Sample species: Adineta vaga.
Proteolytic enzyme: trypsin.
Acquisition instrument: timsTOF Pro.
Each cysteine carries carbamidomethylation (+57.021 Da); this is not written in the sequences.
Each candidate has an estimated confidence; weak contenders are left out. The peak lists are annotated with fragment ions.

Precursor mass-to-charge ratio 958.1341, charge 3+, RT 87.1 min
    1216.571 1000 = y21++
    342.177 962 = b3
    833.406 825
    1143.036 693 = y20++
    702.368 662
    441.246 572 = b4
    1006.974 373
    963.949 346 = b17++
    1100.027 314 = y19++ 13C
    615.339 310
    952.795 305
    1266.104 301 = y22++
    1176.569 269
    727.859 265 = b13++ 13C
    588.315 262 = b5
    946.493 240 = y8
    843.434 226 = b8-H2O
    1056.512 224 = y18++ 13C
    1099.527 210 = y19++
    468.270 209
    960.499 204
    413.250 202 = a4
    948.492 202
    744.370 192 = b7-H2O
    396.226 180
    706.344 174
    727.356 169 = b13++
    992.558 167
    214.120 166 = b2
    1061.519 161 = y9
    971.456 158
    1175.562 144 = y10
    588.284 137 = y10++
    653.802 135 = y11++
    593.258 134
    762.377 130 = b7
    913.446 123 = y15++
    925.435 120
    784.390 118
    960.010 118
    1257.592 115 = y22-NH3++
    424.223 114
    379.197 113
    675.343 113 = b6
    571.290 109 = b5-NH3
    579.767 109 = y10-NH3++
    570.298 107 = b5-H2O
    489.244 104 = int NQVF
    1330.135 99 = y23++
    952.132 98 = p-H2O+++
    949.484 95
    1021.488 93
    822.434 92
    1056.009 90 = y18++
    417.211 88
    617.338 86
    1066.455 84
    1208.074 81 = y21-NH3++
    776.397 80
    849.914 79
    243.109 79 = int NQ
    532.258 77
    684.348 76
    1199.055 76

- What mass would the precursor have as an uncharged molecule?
  2871.380 Da, calculated as (m/z − 1.00728) × 3.

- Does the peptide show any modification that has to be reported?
  None.

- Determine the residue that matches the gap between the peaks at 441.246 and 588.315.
  Gap: 147.069 | Match: phenylalanine (F) | Residue mass: 147.068

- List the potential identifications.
  VNQVFSSVADKYDLMNDVMSFGIHR - very strong, 99%

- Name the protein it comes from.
  2-methoxy-6-polyprenyl-1,4-benzoquinol methylase, mitochondrial (XAT740_LOCUS33897, A0A815KZI2, Adineta ricciae), residues 583 to 607; the same sequence is also encoded elsewhere (other genes: 3).

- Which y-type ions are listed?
  y8, y9, y10, y11, y15, y18, y19, y20, y21, y22 and y23.

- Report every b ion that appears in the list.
  b2, b3, b4, b5, b6, b7, b13 and b17.

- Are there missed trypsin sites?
  1 missed, following K11.